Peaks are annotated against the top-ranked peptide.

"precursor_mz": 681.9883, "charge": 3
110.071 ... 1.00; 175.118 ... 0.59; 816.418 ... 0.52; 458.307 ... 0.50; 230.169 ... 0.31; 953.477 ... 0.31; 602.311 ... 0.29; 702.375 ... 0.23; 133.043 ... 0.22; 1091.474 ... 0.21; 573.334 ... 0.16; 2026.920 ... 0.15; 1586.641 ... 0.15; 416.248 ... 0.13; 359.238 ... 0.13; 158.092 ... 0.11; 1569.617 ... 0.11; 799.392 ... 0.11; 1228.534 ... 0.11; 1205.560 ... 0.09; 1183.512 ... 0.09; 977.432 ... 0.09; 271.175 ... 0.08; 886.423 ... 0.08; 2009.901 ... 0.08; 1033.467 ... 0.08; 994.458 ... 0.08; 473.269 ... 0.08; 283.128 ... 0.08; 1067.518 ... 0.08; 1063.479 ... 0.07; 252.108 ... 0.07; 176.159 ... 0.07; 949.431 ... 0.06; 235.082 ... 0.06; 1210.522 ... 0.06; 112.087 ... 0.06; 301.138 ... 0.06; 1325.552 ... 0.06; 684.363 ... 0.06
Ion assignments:
| m/z | ion |
|---|---|
| 175.118 | y1+ +R |
| 359.238 | y3+ +AI |
| 458.307 | y4+ +V |
| 573.334 | y5+ +D |
| 702.375 | y6+ +E |
| 816.418 | y7+ +N |
| 953.477 | y8+ +H |
| 1067.518 | y9+ +N |
| 416.248 | b1+ +[TMT6plex]-W |
| 473.269 | b2+ +G |
| 602.311 | b3+ +E |
| 977.432 | b6+ +TNC[Carbamidomethyl] |
| 1091.474 | b7+ +N |
| 1228.534 | b8+ +H |
| 1586.641 | b11+ +NED |
| 158.092 | y1-NH3+ |
| 271.175 | y2-NH3+ |
| 684.363 | y6-H2O+ |
| 799.392 | b5-H2O+ |
| 1210.522 | b8-H2O+ |
| 1325.552 | b9-NH3+ |
| 1569.617 | b11-NH3+ |
| 949.431 | a6+ |
| 1063.479 | a7+ |
| 252.108 | int. NH |
| 110.071 | H immonium |
| 112.087 | R-NH3 immonium |
| 133.043 | C(cam) immonium |
| 230.169 | whole tag |
Peptide candidates: {"[TMT6plex]-WGETNC[Carbamidomethyl]NHNEDVAIR": "near certain, 99%"}
PTMs: a TMT 6/10/11-plex tag on the N-terminus and carbamidomethylation on C6 | Molecular formula: C82[13C]4H131N26[15N]O29S | Mass error: -0.0 ppm | Share of listed intensity explained: 86% | Bonds covered: 11 of 14 | Measured neutral mass: 2042.943 Da

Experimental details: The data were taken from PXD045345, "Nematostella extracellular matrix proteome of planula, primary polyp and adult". The sample analysed here came from Nematostella vectensis. Digestion protease: trypsin. Recorded on Q Exactive.